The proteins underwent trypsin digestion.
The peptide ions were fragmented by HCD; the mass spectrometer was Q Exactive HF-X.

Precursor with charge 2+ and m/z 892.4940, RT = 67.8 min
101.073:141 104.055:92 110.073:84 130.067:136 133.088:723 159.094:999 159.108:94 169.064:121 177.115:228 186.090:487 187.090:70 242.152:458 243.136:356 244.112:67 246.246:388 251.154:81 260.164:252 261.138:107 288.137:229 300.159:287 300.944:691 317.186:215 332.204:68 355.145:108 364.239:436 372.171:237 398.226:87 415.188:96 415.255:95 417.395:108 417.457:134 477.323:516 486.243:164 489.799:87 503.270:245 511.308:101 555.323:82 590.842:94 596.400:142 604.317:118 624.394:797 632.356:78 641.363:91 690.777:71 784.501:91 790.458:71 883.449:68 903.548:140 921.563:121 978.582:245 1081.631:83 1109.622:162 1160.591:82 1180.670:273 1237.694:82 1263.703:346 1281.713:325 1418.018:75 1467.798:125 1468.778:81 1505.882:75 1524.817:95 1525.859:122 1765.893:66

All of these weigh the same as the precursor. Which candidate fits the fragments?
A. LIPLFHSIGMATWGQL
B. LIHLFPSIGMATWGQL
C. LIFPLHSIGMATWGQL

B fits best. b and y ions with a match: 15 for A, 19 for B and 15 for C.

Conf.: 99%
Fragment matches:
ion	m/z
imm(W)	159.094
b5	624.394
b4	477.323
GQ internal	186.090
y2-H2O	242.152
b3	364.239
y2-NH3	243.136
b12-H2O	1263.703
b12	1281.713
y3-NH3	300.159
b11	1180.670
y2	260.164
y4	503.270
b9	978.582
WGQ internal	372.171
TW internal	288.137
y3	317.186
y4-NH3	486.243
b10	1109.622
a5	596.400
imm(Q)	101.073
b8-H2O	903.548
b13	1467.798
b8	921.563
y5	604.317
IHLF internal	511.308
b14	1524.817
b11++	590.842
imm(M)	104.055
b12++	641.363
HLF internal	398.226
b9++	489.799
imm(H)	110.073
a10	1081.631
y11	1160.591
b10++	555.323
IH internal	251.154
b12-H2O++	632.356
WG internal	244.112